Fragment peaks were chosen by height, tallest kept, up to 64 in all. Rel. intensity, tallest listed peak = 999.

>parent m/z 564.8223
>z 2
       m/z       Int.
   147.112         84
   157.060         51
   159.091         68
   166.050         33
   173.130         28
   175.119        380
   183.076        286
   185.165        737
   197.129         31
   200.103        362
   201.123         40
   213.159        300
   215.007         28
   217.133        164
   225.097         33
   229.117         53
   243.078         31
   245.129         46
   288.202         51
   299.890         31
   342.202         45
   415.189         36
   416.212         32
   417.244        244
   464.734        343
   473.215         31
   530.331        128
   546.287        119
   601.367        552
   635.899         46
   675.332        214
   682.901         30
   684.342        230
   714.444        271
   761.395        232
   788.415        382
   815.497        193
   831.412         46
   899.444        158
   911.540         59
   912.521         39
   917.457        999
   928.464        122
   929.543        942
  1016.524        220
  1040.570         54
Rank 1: AQNTIALLER - 99%
Formula: C48H85N15O16
Backbone bonds with an ion: 7 of 9
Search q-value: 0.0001
Protein match: Paramyosin (unc-15, P10567)
Peak identities:
| m/z | ion |
|---|---|
| 929.54 | y8+ |
| 601.37 | y5+ |
| 175.12 | y1+ |
| 200.10 | b2+ |
| 183.08 | b2-NH3+ |
| 714.44 | y6+ |
| 417.24 | y3+ |
| 815.50 | y7+ |
| 530.33 | y4+ |
| 911.54 | y8-H2O+ |
| 1040.57 | y9-NH3+ |
| 912.52 | y8-NH3+ |
| 415.19 | b4+ |

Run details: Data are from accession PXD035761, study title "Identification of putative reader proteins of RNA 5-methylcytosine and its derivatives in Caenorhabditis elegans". The sample derives from Caenorhabditis elegans. Whole-worm lysate pulldown with biotinylated modified RNA baits; TCEP reduction, iodoacetamide alkylation, Lys-C/trypsin digestion, C18 desalting; nano RP-LC (50 cm EASY-Spray C18, 4 h gradient) on Q Exactive, DDA top-15 HCD; MaxQuant, iBAQ. Recorded for this sample: material: whole worm lysate, RNA bait pulldown; time: gravid adult; medium: NGM plates with E. coli HB101. Proteins were cut into peptides with trypsin. Run on Q Exactive. Charge deconvolution was applied to those fragments whose charge was readable.